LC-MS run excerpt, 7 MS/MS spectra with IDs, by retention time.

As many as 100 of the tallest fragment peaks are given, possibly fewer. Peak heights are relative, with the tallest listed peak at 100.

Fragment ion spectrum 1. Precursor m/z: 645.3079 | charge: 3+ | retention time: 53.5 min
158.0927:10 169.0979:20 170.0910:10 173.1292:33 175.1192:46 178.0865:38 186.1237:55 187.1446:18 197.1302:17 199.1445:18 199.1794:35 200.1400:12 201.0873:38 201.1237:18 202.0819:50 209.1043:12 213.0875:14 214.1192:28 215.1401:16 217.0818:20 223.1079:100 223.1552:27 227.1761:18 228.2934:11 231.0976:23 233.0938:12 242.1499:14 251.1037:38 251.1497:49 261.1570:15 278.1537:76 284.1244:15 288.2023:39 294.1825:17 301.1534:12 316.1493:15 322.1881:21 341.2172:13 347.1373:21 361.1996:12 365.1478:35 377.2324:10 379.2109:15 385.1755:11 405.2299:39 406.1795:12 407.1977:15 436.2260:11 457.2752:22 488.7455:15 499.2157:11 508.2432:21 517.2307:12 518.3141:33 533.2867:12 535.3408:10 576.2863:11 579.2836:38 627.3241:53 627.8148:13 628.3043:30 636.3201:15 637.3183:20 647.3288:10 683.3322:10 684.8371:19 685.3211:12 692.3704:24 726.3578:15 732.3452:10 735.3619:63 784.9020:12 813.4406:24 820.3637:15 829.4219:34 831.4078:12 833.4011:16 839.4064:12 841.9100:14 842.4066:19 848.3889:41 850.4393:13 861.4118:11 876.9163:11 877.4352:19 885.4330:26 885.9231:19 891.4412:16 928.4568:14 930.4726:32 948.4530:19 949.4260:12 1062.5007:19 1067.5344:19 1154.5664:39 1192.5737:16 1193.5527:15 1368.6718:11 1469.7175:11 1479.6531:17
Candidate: YSNVTDVSHTHLATEMK at M+1
Conf.: 0.99
Peak identities: 278.15 = y2, 407.20 = y3, 508.24 = y4, 579.28 = y5, 692.37 = y6, 829.42 = y7, 930.47 = y8, 1067.53 = y9, 1154.57 = y10, 627.32 = y11++, 1368.67 = y12, 684.84 = y12++, 1469.72 = y13, 735.36 = y13++, 784.90 = y14++, 841.91 = y15++, 885.43 = y16++, 251.10 = b2, 365.15 = b3, 726.36 = y13-H2O++, 833.40 = y15-NH3++, 876.92 = y16-NH3++, 233.09 = b2-H2O, 347.14 = b3-H2O, 848.39 = b8-H2O, 223.11 = a2, 301.15 = int(SNV), 316.15 = int(VTD), 322.19 = int(HLA), 842.41 = y15++ 13C

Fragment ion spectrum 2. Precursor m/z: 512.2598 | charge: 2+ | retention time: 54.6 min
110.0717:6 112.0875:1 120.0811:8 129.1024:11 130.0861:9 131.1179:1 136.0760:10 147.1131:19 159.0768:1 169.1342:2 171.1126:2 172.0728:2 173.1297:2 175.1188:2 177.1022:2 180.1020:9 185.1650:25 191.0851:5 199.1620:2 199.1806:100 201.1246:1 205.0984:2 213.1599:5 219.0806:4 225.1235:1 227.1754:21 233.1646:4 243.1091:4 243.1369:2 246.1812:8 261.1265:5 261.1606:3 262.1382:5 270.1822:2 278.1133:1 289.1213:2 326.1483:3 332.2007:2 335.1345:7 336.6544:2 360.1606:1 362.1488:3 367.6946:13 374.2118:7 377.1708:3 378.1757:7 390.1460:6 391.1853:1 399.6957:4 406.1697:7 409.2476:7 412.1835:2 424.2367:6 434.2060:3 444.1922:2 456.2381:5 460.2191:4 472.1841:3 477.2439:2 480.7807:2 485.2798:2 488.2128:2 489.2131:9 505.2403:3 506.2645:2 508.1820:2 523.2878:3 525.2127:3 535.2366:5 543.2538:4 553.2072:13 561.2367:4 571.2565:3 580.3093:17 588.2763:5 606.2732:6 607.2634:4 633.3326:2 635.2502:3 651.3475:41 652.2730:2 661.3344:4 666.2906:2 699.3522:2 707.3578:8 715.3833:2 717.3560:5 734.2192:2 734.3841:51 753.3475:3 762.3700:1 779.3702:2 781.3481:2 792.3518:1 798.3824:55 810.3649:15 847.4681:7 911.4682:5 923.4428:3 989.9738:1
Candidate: VIGFAGTDDK at M+1
Conf.: 0.90
Peak identities: 147.11 = y1, 262.14 = y2, 377.17 = y3, 535.24 = y5, 606.27 = y6, 753.35 = y7, 810.36 = y8, 923.44 = y9, 213.16 = b2, 270.18 = b3, 129.10 = y1-H2O, 130.09 = y1-NH3, 792.35 = y8-H2O, 185.17 = a2, 120.08 = immonium F

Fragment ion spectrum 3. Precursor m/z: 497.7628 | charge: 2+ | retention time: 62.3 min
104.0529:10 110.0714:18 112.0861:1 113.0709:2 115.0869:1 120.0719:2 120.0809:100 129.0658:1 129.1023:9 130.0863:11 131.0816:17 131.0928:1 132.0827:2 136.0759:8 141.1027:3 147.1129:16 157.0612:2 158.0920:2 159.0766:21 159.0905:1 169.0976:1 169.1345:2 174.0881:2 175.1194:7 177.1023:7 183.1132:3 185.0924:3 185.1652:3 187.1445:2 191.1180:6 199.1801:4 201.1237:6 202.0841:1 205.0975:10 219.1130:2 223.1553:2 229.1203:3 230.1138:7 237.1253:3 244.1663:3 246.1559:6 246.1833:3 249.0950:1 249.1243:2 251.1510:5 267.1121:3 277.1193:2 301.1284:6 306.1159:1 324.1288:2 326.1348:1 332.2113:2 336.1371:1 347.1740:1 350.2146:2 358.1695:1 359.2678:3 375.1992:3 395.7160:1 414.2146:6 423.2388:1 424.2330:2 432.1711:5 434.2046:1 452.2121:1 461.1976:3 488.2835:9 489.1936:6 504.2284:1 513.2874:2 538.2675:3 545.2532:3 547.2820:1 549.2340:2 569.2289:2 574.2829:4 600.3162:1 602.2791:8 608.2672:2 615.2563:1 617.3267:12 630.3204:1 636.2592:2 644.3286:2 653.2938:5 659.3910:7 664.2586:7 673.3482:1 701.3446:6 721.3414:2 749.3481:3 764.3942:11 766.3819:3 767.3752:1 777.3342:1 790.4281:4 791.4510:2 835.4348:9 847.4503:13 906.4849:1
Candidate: FGMYHLVK
Conf.: 0.95
Peak identities: 147.11 = y1, 246.18 = y2, 359.27 = y3, 659.39 = y5, 790.43 = y6, 395.72 = y6++, 847.45 = y7, 424.23 = y7++, 205.10 = b2, 336.14 = b3, 636.26 = b5, 749.35 = b6, 129.10 = y1-H2O, 130.09 = y1-NH3, 177.10 = a2, 608.27 = a5, 223.16 = int(HL-CO), 251.15 = int(HL), 301.13 = int(YH), 414.21 = int(YHL), 432.17 = int(MYH), 489.19 = int(GMYH), 545.25 = int(MYHL), 104.05 = immonium M, 110.07 = immonium H, 120.08 = immonium F, 136.08 = immonium Y

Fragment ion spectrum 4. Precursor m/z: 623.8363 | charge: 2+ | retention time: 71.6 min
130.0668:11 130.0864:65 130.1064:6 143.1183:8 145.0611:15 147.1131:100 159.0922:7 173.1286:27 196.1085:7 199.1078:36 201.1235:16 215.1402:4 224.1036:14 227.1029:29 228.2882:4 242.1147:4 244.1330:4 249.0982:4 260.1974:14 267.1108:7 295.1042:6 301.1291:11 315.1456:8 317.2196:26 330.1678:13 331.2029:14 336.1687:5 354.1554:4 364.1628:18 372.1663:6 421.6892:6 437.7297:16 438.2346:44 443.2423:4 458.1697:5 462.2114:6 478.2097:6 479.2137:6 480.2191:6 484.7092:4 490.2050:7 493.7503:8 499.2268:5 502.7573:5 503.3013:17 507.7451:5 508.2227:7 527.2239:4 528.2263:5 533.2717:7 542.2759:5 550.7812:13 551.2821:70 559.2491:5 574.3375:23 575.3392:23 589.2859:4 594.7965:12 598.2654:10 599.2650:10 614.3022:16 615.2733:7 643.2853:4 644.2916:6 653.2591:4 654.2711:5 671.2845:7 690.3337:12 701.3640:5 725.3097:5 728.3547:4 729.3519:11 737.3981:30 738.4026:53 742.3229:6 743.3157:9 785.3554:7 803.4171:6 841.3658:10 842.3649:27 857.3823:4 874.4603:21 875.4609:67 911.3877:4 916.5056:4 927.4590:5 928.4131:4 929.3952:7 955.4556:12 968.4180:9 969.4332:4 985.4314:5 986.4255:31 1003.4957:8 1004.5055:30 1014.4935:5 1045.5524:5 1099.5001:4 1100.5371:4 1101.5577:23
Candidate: SLELITEEPSK at M+1
Conf.: 0.99
Peak identities: 147.11 = y1, 331.20 = y3, 589.29 = y5, 690.33 = y6, 803.42 = y7, 916.51 = y8, 1045.55 = y9, 201.12 = b2, 330.17 = b3, 130.09 = y1-NH3, 173.13 = a2

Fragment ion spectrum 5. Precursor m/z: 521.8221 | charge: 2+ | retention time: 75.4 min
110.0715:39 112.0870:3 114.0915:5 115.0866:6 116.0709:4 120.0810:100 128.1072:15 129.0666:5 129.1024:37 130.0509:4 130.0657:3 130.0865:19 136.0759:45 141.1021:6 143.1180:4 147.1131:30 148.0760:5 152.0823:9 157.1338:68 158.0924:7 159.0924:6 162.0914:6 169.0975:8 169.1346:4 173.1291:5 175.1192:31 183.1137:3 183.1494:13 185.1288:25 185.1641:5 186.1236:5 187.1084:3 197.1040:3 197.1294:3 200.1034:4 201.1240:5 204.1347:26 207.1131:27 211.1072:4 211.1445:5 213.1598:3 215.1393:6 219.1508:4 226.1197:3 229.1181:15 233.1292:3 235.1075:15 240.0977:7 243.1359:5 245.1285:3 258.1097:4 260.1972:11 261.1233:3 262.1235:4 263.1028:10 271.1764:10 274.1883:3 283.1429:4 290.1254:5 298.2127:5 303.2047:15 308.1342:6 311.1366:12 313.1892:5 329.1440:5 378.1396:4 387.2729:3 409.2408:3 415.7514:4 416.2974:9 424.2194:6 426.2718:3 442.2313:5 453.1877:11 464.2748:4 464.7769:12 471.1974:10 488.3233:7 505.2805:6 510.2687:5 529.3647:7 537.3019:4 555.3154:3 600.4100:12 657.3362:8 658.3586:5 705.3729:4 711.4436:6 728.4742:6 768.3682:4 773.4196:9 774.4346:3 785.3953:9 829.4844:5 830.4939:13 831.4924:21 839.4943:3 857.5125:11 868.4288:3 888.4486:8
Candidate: ALEQALLVGK at M+1
Conf.: 0.99
Peak identities: 147.11 = y1, 204.13 = y2, 303.20 = y3, 600.41 = y6, 728.47 = y7, 857.51 = y8, 185.13 = b2, 442.23 = b4, 129.10 = y1-H2O, 130.09 = y1-NH3, 186.12 = y2-H2O, 187.11 = y2-NH3, 711.44 = y7-NH3, 839.49 = y8-H2O, 424.22 = b4-H2O, 157.13 = a2, 298.21 = int(ALL), 311.14 = int(EQA-H2O), 313.19 = int(QAL), 329.14 = int(EQA), 426.27 = int(QALL)

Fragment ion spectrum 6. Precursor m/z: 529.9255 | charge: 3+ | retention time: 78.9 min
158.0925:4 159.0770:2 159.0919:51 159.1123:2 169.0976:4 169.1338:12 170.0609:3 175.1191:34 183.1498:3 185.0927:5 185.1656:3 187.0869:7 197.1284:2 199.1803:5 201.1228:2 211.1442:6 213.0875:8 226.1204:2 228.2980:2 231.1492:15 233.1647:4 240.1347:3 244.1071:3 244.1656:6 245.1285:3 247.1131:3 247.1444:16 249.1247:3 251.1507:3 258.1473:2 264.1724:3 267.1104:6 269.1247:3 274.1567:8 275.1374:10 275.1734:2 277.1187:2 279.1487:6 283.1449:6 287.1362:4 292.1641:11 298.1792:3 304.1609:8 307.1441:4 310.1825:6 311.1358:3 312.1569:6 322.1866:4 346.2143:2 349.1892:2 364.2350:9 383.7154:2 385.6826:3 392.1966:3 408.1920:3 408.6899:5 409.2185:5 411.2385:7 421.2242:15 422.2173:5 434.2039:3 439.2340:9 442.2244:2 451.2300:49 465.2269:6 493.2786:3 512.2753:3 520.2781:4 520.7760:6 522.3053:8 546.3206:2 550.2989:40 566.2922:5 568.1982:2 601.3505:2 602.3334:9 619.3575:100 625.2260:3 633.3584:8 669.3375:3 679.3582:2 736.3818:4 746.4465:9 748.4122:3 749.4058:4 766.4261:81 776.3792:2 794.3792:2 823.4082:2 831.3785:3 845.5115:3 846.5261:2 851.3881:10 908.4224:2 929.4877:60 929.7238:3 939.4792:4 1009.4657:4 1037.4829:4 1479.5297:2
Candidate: LLHEGEDGWVFER at M+1
Conf.: 0.99
Peak identities: 175.12 = y1, 304.16 = y2, 451.23 = y3, 226.12 = y3++, 736.38 = y5, 908.42 = y7, 364.24 = b3, 493.28 = b4, 247.14 = b4++, 550.30 = b5, 794.38 = b7, 851.39 = b8, 1037.48 = b9, 158.09 = y1-NH3, 287.14 = y2-NH3, 434.20 = y3-NH3, 776.38 = y6-NH3, 199.18 = a2, 522.31 = a5, 159.09 = immonium W

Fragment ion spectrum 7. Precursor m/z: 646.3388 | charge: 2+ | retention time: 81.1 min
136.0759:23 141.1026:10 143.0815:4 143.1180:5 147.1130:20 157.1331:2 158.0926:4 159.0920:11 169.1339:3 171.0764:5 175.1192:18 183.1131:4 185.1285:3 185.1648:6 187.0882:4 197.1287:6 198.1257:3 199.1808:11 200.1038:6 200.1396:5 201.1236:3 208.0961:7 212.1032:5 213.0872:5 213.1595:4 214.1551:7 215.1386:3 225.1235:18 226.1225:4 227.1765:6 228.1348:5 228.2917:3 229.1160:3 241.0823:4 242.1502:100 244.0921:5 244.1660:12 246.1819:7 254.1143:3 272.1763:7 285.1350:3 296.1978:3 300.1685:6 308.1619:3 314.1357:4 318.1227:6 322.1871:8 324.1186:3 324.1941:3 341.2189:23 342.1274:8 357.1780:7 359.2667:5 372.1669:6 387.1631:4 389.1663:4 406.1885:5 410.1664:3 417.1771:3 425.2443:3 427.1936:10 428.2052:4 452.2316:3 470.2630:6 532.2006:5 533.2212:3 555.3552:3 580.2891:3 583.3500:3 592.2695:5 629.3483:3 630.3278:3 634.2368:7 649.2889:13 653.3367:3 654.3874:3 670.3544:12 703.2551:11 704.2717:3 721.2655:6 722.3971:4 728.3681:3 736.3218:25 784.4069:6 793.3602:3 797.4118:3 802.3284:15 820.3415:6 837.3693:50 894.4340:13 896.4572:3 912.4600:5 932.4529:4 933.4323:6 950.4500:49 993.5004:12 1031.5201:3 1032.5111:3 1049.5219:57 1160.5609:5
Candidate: LQVLTSGWAC[Carbamidomethyl]R at M+1
Conf.: 0.99
Peak identities: 175.12 = y1, 406.19 = y3, 592.27 = y4, 649.29 = y5, 736.32 = y6, 837.37 = y7, 950.45 = y8, 1049.52 = y9, 242.15 = b2, 341.22 = b3, 555.36 = b5, 158.09 = y1-NH3, 318.12 = y2-NH3, 820.34 = y7-NH3, 933.43 = y8-NH3, 1031.52 = y9-H2O, 1160.56 = y10-NH3, 580.29 = y10-H2O++, 225.12 = b2-NH3, 324.19 = b3-NH3, 214.16 = a2, 185.16 = int(VL-CO), 197.13 = int(LT-H2O), 200.14 = int(QV-CO), 213.16 = int(VL), 215.14 = int(LT), 228.13 = int(QV), 159.09 = immonium W

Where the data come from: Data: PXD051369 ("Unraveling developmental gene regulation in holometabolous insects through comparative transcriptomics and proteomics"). Taxonomy: Bombyx mori. Sample details: material: whole animal; time: egg, freshly laid (white); stage: egg. Protein cleavage by trypsin. Instrument: Orbitrap Exploris 480 (fragmentation by HCD).